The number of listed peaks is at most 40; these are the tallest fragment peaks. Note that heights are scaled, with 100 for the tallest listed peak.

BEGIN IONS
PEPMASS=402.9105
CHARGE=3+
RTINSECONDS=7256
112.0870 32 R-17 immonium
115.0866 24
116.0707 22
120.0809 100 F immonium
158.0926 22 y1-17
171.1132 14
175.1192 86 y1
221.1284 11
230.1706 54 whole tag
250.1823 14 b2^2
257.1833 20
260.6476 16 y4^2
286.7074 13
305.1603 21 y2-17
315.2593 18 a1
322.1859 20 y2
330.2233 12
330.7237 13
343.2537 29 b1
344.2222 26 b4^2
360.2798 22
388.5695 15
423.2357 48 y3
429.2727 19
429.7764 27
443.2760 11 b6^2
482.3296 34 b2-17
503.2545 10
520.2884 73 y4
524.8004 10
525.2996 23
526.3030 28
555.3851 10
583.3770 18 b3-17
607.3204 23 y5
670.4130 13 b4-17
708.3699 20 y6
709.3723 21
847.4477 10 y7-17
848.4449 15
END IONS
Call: [TMT6plex]-IRTSPTFR 99%
Mods: a TMT 6/10/11-plex tag on the N-terminus; Molecular formula: C51[13C]4H92N15[15N]O14; Bond coverage: 7 of 7; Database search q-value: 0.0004; Protein match: Large ribosomal subunit protein uL23 (Rpl23a, P62751); Protein positions: 40-47; Order taken from the database: none

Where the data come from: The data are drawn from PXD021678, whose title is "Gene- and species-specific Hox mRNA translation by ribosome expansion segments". This one is from Mus musculus. Sample conditions: strain: C3H/10T1/2; material: cell lysate; extract: 4xS1m aptamer RNA pulldown, RNase A eluate. The protease here was trypsin. Instrument used: LTQ Orbitrap Elite. Fragmentation used: HCD.